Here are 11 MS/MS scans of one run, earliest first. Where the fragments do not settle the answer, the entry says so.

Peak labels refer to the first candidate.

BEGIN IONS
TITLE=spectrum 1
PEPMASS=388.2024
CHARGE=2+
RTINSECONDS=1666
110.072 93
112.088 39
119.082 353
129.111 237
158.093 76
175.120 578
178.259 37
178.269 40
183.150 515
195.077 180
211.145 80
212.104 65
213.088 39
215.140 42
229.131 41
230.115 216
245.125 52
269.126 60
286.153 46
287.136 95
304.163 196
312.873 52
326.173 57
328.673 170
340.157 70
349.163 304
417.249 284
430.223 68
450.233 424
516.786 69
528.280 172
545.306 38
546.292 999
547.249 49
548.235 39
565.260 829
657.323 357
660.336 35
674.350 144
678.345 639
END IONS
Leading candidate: not identified

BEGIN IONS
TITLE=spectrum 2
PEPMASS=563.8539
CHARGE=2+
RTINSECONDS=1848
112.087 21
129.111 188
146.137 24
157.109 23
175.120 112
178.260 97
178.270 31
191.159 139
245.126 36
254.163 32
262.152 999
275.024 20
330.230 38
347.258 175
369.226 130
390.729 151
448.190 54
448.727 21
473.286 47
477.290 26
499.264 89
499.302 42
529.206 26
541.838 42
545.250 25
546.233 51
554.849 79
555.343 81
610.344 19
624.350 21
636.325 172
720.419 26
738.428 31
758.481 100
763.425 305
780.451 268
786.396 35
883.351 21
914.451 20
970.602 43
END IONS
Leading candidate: no peptide assigned

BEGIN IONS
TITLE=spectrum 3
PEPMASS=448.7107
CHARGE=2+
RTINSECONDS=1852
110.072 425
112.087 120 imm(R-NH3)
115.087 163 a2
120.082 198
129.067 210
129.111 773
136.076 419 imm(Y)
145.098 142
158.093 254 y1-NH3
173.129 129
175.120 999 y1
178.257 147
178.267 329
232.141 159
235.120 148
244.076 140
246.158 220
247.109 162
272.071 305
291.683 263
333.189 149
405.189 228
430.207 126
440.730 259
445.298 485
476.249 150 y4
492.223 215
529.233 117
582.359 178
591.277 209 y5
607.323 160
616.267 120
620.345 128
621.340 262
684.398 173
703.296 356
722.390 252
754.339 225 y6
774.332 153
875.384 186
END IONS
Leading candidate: AAYDAETR (80%)

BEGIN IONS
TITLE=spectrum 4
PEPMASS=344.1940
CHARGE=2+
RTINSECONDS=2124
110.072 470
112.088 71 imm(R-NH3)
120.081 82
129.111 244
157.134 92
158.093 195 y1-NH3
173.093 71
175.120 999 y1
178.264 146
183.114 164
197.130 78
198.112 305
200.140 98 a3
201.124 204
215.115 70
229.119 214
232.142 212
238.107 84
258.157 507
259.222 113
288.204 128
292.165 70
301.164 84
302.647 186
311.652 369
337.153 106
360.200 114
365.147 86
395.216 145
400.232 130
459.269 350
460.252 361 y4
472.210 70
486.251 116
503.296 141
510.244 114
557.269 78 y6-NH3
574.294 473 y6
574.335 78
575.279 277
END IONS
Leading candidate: IGGGEVR (45%)

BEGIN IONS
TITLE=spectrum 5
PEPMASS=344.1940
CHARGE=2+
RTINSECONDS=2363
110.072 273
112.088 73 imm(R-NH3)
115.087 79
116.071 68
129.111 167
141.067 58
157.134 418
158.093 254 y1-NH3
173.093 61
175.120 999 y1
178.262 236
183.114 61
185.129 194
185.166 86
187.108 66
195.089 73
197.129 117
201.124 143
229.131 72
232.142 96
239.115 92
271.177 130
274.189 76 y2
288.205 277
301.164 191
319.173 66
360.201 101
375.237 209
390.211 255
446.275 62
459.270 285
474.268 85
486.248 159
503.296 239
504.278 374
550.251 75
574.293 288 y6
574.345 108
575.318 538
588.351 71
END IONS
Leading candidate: IGGGEVR (40%)

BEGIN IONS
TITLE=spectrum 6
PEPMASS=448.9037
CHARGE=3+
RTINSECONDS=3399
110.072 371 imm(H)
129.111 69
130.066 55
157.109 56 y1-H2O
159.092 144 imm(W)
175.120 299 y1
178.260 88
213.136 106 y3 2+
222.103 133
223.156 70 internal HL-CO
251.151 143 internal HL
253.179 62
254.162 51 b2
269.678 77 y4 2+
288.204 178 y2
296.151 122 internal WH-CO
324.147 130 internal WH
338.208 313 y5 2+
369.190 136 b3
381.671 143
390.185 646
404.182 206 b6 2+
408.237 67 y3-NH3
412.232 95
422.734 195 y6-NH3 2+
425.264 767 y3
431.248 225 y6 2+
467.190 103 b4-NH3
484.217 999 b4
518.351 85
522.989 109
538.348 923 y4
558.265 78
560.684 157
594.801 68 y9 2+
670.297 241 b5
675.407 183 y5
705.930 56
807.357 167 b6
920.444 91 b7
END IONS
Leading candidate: RPDDWHLHLR (99%)
Calculated monoisotopic mass: 1343.6847 Da

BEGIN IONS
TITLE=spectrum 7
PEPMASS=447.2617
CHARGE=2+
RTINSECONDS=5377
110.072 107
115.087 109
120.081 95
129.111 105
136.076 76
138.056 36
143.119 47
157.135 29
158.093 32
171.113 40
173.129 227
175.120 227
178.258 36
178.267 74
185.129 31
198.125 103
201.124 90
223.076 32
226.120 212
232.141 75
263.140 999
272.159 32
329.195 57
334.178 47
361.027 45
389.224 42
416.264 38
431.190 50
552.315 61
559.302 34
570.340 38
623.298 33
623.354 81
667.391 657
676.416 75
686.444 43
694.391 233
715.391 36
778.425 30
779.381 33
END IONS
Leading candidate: unassigned

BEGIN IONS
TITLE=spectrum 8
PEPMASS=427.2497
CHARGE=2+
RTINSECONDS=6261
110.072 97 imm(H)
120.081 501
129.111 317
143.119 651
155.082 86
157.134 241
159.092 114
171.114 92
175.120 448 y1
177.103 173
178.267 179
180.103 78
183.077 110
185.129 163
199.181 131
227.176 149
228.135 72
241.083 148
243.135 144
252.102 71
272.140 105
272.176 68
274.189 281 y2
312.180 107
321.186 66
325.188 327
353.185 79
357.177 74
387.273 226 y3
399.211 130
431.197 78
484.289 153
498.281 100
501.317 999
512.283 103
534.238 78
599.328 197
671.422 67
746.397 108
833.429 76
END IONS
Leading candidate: (ac)-SHSLIVR (25%)

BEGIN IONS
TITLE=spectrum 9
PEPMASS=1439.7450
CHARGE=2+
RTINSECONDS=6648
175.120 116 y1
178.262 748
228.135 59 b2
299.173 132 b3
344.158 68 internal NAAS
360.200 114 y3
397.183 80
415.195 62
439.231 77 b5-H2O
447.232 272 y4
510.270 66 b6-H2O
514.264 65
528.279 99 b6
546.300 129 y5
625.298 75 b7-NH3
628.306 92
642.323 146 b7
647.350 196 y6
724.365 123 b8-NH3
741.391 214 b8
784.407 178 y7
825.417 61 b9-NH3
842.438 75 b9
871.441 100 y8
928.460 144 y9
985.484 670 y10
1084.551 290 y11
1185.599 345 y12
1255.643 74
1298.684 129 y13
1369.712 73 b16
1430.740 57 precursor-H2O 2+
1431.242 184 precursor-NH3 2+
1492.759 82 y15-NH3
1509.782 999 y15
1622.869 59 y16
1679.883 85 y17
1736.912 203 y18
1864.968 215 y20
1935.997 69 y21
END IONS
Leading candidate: INAASANVTTAGAGGLPNLTVGGSHTVSGQR (99%)
Calculated monoisotopic mass: 2877.4693 Da

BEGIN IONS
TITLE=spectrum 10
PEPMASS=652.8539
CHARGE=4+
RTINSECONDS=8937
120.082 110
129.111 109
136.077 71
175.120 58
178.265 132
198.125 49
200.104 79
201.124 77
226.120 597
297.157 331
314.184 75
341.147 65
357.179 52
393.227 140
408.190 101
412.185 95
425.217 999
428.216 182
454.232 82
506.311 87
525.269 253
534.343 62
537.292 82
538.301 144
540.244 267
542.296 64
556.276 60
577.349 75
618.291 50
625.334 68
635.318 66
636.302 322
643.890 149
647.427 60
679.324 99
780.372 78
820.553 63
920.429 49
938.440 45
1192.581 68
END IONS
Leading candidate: no reliable match

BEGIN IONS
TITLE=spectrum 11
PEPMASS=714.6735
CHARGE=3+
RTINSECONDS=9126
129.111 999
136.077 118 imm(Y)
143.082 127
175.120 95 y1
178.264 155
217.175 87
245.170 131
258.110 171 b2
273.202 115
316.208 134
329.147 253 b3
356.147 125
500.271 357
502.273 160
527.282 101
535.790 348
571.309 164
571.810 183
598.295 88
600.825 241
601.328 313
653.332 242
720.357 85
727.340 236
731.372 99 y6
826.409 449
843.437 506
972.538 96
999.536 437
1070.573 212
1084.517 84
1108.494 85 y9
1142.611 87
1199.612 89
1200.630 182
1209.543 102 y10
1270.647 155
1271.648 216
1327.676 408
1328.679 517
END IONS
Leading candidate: QEALSLYQTDDFEEALNR (90%)
Calculated monoisotopic mass: 2140.9913 Da

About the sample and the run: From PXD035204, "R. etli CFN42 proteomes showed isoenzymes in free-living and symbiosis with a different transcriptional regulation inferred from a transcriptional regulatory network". Origin (species): Rhizobium etli CFN 42. Sample conditions: strain: CFN42; material: bacteroids from root nodules; setting: symbiosis with Phaseolus vulgaris; time: 18 days post-inoculation. Enzymatic digestion was performed using trypsin. Data were collected with HCD fragmentation on LTQ.